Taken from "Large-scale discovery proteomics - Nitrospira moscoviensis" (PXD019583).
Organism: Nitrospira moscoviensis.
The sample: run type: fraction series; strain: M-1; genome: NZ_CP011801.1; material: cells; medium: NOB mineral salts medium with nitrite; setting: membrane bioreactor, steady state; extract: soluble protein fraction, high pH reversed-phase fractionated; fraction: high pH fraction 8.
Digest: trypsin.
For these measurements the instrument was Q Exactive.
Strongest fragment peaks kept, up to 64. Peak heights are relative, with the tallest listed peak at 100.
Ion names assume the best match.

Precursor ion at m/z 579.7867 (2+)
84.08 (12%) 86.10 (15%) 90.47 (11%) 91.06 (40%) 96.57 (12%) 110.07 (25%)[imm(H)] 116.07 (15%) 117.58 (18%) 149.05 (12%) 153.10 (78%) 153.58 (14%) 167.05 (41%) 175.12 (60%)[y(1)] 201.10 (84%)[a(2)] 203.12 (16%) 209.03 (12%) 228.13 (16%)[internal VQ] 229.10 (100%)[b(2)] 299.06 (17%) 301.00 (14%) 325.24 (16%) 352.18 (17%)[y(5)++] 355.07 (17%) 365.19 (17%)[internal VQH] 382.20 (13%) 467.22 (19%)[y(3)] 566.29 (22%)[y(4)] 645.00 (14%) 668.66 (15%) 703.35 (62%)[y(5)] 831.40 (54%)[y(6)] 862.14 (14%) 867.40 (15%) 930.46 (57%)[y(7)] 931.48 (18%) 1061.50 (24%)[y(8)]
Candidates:
* PMVQHVYER: 99%
Modifications: none
Formula: C51H79N15O14S
Calculated monoisotopic mass: 1157.5652 Da
Error: -5.4 ppm
Intensity explained: 55%
Cleavages seen: 7 of 8
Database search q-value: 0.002
Measured neutral mass: 1157.559 Da
Stretches of unproven order: Y7-E8